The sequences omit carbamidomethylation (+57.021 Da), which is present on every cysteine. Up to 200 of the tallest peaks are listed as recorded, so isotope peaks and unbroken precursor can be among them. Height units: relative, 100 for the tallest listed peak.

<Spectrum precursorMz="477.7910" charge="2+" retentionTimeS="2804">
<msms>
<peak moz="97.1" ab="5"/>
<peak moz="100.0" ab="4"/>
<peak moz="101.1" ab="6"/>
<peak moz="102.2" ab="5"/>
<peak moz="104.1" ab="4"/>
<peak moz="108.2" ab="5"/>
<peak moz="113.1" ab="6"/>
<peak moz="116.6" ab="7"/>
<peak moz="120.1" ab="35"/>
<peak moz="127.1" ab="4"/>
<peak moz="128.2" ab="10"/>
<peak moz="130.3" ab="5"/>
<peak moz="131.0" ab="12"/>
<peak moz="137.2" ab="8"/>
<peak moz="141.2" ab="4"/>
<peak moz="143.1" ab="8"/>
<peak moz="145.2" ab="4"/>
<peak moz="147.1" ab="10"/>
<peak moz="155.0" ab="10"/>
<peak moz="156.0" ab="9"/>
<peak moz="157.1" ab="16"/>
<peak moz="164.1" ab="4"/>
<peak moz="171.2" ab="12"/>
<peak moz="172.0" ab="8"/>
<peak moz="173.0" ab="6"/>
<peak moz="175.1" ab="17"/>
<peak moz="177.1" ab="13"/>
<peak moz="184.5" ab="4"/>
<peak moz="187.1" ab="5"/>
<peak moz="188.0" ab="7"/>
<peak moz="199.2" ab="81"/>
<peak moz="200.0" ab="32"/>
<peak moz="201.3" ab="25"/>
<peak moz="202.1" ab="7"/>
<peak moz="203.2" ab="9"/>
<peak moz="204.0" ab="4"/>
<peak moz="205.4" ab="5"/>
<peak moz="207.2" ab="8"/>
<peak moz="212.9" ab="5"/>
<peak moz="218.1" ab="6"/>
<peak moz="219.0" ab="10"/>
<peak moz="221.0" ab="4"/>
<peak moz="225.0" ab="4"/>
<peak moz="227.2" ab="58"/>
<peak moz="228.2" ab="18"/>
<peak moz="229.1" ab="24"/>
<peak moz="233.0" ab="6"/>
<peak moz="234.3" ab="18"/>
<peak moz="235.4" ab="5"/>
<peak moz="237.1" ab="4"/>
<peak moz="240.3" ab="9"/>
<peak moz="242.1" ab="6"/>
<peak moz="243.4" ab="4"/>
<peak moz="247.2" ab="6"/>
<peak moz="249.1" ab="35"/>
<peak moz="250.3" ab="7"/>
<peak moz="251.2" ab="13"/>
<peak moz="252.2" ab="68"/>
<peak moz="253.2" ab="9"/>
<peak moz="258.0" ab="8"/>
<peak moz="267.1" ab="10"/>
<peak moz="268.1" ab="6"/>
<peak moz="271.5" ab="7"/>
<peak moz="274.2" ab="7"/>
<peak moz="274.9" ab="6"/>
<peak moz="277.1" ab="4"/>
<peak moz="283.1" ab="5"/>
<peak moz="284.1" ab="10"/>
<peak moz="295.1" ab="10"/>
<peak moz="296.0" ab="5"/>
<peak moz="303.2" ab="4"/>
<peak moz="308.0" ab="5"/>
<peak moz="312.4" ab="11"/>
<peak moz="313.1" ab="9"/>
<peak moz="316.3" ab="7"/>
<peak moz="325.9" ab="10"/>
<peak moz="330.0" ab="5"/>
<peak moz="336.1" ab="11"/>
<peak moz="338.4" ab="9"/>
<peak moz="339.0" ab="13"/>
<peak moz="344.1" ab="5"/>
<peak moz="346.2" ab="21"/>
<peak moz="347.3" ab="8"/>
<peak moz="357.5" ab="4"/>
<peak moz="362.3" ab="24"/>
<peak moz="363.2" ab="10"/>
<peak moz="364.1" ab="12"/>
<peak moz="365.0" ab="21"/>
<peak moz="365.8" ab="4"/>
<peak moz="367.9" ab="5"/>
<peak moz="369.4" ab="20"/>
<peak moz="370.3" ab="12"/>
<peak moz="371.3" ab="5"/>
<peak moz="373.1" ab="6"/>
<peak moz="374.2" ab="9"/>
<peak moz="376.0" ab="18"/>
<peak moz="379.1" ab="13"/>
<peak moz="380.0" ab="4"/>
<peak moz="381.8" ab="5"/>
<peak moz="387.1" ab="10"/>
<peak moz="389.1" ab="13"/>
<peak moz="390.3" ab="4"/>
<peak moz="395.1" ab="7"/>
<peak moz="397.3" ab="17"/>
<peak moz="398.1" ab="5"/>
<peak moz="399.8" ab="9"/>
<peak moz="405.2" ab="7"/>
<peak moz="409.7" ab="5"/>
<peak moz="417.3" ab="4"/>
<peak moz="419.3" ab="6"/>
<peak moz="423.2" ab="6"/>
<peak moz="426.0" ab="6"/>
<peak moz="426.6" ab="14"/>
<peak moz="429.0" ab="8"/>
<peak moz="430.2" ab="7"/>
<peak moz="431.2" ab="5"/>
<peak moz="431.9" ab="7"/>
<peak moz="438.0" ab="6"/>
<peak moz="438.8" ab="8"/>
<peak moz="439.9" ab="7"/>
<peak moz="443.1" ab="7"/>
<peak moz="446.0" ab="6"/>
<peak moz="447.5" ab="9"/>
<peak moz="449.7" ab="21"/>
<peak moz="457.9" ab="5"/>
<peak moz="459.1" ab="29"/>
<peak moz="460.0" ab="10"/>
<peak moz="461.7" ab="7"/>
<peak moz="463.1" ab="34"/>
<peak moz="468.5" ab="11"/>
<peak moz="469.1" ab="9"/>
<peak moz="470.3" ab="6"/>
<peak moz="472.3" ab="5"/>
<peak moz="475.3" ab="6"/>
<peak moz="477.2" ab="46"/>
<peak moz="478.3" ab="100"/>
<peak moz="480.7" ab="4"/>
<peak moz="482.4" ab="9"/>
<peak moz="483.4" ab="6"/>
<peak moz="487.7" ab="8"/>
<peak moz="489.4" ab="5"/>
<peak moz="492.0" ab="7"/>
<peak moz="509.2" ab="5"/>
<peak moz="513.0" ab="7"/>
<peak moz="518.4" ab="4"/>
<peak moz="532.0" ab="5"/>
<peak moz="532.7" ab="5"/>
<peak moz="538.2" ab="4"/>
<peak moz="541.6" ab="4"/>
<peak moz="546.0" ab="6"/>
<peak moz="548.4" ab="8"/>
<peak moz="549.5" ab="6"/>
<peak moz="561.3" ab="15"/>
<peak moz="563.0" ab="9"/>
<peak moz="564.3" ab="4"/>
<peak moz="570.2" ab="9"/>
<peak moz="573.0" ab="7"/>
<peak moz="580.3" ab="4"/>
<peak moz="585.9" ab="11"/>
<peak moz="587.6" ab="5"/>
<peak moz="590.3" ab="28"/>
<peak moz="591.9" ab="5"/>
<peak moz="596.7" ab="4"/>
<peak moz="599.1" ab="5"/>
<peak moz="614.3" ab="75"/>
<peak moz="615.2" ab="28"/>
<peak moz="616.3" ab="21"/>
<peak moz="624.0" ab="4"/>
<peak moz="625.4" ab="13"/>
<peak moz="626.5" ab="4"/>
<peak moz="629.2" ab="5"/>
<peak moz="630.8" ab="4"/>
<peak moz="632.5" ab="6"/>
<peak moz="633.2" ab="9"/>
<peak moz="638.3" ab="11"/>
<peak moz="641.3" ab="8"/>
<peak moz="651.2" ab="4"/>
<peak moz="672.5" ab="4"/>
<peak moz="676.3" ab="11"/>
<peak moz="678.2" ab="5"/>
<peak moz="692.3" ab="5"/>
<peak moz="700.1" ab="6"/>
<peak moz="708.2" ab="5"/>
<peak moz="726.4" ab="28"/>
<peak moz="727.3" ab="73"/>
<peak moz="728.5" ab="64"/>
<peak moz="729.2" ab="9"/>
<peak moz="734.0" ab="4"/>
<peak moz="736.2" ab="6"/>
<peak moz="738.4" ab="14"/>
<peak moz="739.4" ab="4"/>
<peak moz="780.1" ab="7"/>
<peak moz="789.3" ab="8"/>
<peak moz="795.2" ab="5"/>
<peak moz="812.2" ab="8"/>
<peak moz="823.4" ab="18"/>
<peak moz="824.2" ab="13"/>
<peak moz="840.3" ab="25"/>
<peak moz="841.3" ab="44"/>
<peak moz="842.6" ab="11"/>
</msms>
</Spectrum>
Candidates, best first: {"IDTFIIPK[+8.0142]": "very strong, 99%"}
PTMs: a heavy SILAC label on K8
Chemical formula: C40[13C]6H75N7[15N]2O12
Explained intensity: 13%
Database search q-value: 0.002
Measured neutral mass: 953.567 Da
Order taken from the database: F4-I5
Matched peaks:
120.1: Imm-F
155.0: y1
229.1: b2
252.2: y2
330.0: b3
459.1: b4-H2O
460.0: b4-H2O M+1
590.3: b5
625.4: y5
626.5: y5 M+1
726.4: y6
841.3: y7

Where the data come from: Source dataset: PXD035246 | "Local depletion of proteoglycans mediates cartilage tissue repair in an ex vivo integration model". Organism: Sus scrofa domesticus. Conditions of this sample: material: articular cartilage explant; medium: SILAC DMEM with 10% dialyzed FBS, heavy arginine and lysine. Digestion: trypsin. MS2 spectra: HCD, acquired on Orbitrap Fusion Lumos. Expect fragment mass errors of up to 0.5 m/z.